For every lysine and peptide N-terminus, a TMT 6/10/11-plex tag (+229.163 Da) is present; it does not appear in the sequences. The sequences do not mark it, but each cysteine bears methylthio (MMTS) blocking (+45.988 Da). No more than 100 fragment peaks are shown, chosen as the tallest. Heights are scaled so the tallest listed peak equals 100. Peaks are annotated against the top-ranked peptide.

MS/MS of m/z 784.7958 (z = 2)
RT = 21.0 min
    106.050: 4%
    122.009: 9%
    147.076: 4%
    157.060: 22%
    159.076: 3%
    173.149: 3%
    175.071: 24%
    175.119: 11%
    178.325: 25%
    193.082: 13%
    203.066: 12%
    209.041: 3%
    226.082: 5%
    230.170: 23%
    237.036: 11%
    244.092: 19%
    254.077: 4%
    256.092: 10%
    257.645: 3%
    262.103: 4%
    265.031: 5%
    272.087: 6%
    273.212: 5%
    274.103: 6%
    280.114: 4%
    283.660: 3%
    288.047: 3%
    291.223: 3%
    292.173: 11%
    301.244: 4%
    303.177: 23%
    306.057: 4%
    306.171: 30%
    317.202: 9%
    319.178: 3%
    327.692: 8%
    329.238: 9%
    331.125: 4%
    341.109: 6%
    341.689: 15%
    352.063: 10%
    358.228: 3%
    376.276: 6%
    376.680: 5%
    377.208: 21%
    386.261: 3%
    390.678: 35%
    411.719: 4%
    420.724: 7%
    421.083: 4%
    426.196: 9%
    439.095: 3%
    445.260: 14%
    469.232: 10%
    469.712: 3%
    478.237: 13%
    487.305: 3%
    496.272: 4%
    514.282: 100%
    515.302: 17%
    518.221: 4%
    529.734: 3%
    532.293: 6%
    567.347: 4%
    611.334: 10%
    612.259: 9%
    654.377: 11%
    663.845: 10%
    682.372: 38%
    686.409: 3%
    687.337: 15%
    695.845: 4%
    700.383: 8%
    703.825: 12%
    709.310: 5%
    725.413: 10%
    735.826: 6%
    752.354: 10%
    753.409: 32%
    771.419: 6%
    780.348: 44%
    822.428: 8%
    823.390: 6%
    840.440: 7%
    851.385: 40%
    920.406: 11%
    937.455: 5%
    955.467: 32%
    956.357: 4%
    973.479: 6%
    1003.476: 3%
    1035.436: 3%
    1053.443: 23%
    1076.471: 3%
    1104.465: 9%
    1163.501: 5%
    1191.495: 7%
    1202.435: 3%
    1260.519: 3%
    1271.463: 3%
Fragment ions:
mz,ion
106.050,y1
193.082,y2
280.114,y3
317.202,b1
445.260,b2
612.259,b3
709.310,b4
780.348,b5
851.385,b6
1053.443,b8
1202.435,b9
175.071,y2-H2O
262.103,y3-H2O
514.282,b3-H3PO4
611.334,b4-H3PO4
682.372,b5-H3PO4
753.409,b6-H3PO4
840.440,b7-H3PO4
920.406,b7-H2O
955.467,b8-H3PO4
1035.436,b8-H2O
1104.465,b9-H3PO4
1191.495,b10-H3PO4
1271.463,b10-H2O
752.354,a5
823.390,a6
159.076,AS internal
203.066,SD internal
209.041,CS-CO internal
237.036,CS internal
256.092,ASD-H2O internal
265.031,DC internal
274.103,ASD internal
352.063,SDC internal
439.095,SDCS internal
230.170,intact tag
What it could be:
1. SQS[Phospho]PAASDCSSSS [99%]
Modified residues: phosphorylation on S3; Theoretical neutral mass: 1567.5734 Da; Precursor mass error: +2.3 ppm; Matched intensity: 51%; Bonds covered: 11 of 12; Protein: BAG family molecular chaperone regulator 3 (Bag3, Q9JLV1); Residues: 177-189; Termini: one end was not made by the enzyme

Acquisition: This sample is of Mus musculus origin. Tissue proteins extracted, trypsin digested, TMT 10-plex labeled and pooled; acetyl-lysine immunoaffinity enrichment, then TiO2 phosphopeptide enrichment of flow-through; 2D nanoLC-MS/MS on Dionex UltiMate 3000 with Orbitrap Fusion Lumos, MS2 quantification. The sample: strain: C57BL/6J; material: quadriceps muscle; extract: TiO2 phosphopeptide enrichment (acetyl-lysine flow-through); sex: male; mixed groups: young, aged, aged + Corylin, pooled reference. Digestion of the proteins employed trypsin. The mass spectrometer was Orbitrap Fusion Lumos.